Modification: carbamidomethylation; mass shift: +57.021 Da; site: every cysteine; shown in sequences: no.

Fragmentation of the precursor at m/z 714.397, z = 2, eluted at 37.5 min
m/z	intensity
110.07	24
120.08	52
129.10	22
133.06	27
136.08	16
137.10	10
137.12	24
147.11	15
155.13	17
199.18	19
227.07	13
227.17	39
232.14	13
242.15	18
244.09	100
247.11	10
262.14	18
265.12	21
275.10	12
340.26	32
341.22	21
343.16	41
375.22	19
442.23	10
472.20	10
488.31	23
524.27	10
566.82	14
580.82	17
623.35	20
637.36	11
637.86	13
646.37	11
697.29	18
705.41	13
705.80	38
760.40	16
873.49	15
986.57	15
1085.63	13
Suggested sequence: DQVVILHHMLSK[+8.0142] (confidence 0.99)
Mods: a heavy SILAC label on K12
Backbone bonds with an ion: 7 of 11
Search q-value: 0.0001
Stretches of unproven order: D1-Q2, H8-S11
Marked peaks:
y1: 155.13
y5: 623.35
y6: 760.40
y7: 873.49
y8: 986.57
y9: 1085.63
b2: 244.09
b3: 343.16
b4: 442.23
y1-H2O: 137.12
b2-NH3: 227.07
H immonium: 110.07

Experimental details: Sample species: Homo sapiens. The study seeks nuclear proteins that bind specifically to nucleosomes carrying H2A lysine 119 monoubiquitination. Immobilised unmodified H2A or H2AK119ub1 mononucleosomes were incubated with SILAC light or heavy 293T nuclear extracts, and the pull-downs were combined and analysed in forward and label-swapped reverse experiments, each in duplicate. Proteolysis was carried out with trypsin. Spectra were acquired by HCD fragmentation; the instrument was Q Exactive.